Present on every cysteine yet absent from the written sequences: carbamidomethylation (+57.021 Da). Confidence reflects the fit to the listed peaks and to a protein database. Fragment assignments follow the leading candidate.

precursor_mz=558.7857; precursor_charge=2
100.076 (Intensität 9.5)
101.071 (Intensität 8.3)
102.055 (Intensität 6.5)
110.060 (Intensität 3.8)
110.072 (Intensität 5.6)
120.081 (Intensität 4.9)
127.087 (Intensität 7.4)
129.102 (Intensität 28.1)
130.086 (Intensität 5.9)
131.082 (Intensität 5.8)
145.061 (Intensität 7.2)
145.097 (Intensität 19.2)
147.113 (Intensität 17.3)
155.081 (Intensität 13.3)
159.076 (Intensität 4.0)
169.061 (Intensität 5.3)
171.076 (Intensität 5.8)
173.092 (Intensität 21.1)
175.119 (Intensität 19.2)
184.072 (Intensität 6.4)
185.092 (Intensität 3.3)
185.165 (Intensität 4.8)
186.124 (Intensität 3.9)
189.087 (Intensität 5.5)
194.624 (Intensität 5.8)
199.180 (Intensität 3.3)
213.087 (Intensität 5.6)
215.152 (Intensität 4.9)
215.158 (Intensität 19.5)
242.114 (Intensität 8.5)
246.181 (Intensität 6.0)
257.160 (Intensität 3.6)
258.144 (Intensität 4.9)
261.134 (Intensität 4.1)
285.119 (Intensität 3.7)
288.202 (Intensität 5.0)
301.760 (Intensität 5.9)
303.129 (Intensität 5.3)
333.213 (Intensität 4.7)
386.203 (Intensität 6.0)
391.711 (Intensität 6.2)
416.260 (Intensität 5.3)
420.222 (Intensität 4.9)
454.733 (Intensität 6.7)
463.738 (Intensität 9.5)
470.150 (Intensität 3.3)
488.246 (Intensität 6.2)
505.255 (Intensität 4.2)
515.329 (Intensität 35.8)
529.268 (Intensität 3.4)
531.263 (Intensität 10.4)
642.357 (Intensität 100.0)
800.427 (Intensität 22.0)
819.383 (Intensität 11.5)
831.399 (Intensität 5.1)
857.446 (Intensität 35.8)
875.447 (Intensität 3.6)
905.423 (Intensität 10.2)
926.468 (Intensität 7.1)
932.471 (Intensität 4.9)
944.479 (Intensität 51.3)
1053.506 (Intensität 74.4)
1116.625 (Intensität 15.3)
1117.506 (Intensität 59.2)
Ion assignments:
- Imm-Q, 101.071
- Imm-E, 102.055
- int. GT-CO, 131.082
- int. SG, 145.061
- a2, 145.097
- b2-H2O, 155.081
- int. GT, 159.076
- int. TS-H2O, 171.076
- b2, 173.092
- y1, 175.119
- int. TS, 189.087
- b3-H2O, 242.114
- y2, 288.202
- int. TSGG, 303.129
- y7-H2O++, 391.711
- y3, 416.260
- y8-H2O++, 420.222
- y9-H2O++, 463.738
- y5, 642.357
- y7, 800.427
- y8, 857.446
- y9-H2O, 926.468
- y9, 944.479
Likeliest peptide: ATSGGTPEQIR [confident, 99%]
Mods: none
Molecular formula: C45H77N15O18
Theoretical neutral mass: 1115.5571 Da
Precursor error: -0.2 ppm
Precursor neutral mass: 1115.557 Da

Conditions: The sample comes from Homo sapiens. Conditions of this sample: strain: U2OS; material: cell lysate pull-down (bound fraction); extract: nanotrap immunoprecipitation. The protease used was trypsin. The peptides were measured on Q Exactive HF. Charge deconvolution was applied to those fragments whose charge was readable.